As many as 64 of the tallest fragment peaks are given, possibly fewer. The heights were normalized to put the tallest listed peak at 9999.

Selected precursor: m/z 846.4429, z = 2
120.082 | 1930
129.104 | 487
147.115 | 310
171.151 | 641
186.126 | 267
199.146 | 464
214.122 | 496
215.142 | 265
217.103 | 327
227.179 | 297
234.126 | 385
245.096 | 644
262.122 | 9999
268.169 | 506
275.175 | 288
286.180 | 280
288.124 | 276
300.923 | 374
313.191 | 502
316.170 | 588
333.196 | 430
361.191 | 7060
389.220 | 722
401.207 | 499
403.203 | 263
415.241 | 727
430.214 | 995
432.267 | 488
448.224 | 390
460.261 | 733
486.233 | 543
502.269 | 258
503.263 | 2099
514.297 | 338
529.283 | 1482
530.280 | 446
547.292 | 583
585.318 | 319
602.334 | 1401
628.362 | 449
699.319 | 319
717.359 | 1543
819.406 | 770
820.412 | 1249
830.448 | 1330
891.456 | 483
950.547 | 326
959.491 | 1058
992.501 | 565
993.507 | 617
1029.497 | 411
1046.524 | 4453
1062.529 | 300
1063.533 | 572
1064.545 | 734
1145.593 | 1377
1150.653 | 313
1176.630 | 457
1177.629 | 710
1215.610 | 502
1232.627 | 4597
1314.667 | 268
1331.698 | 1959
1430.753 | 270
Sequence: FNVVSVSELDVNNQK, probability 0.99
Calculated mass: 1690.8526 Da; Precursor error: +11.0 ppm; Matched intensity: 76%; Bond coverage: 13 of 14; Order not shown by the fragments: F1-N2
Assignments:
120.08: imm(F)
129.10: y1-H2O
147.12: y1
171.15: VV-CO internal
186.13: NV-CO internal
199.15: VV internal
214.12: NV internal
234.13: a2
245.10: b2-NH3
262.12: b2
275.18: y2
313.19: NVV internal
333.20: a3
361.19: b3
389.22: y3
432.27: a4
460.26: b4
486.23: y4-NH3
503.26: y4
529.28: b5-H2O
547.29: b5
602.33: y5
717.36: y6
830.45: y7
959.49: y8
1029.50: y9-NH3
1046.52: y9
1145.59: y10
1215.61: y11-NH3
1232.63: y11
1314.67: y12-NH3
1331.70: y12
Another precursor seems to contribute: LTADILATAPAPESYR, charge 2, m/z 844.96; its peaks: b2 215.14, b3 286.18, b4 401.21, b5 514.30, y7 819.41, y10 1062.53

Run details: Conditions of this sample: material: bacterial cells; medium: meat simulation medium; time: exponential growth phase. Digestion was done with trypsin. Note that the data were acquired on Q Exactive HF-X with HCD fragmentation.